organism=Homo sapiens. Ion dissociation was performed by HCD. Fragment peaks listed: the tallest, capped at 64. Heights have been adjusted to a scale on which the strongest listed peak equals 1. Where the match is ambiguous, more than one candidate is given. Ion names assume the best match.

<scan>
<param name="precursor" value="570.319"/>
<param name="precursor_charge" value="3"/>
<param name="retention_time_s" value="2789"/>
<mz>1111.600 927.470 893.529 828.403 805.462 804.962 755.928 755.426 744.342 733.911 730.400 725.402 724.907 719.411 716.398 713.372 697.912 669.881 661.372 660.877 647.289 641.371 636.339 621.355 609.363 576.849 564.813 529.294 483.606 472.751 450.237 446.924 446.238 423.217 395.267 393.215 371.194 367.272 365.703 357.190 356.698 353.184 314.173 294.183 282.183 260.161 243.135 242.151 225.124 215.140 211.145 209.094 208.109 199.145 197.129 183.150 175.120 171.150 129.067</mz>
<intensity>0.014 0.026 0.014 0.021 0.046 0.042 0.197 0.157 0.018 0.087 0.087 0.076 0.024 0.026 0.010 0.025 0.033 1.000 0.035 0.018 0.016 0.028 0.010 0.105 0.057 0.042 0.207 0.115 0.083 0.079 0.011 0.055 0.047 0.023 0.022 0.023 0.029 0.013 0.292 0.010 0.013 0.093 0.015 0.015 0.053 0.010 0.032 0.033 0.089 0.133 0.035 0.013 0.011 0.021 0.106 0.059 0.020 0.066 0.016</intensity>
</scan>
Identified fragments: 175.120: y1 +R, 446.238: y4 +PSS, 730.400: y6 +QR, 365.703: y6 2+, 423.217: y7 2+ +D, 472.751: y8 2+ +V, 529.294: y9 2+ +I, 564.813: y10 2+ +A, 621.355: y11 2+ +L, 669.881: y12 2+ +P, 446.924: y12 3+, 733.911: y13 2+ +Q, 243.135: b2 +EL, 371.194: b3 +Q, 713.372: y6-NH3, 356.698: y6-H2O 2+, 357.190: y6-NH3 2+, 828.403: y7-NH3, 927.470: y8-NH3, 1111.600: y10-NH3, 660.877: y12-H2O 2+, 661.372: y12-NH3 2+, 724.907: y13-H2O 2+, 725.402: y13-NH3 2+, 225.124: b2-H2O, 353.184: b3-H2O, 450.237: b4-H2O, 215.140: a2, 183.150: int PL-CO, 211.145: int PL, 242.151: int LQ, 282.183: int PLA, 395.267: int PLAI, 609.363: int PLAIVD
Suggested sequence: ELQPLAIVDQRPSSR
Certainty: very strong
Elemental formula: C73H125N23O24; Cleavages seen: 10 of 14; Protein match: Gap junction alpha-1 protein (GJA1, P17302)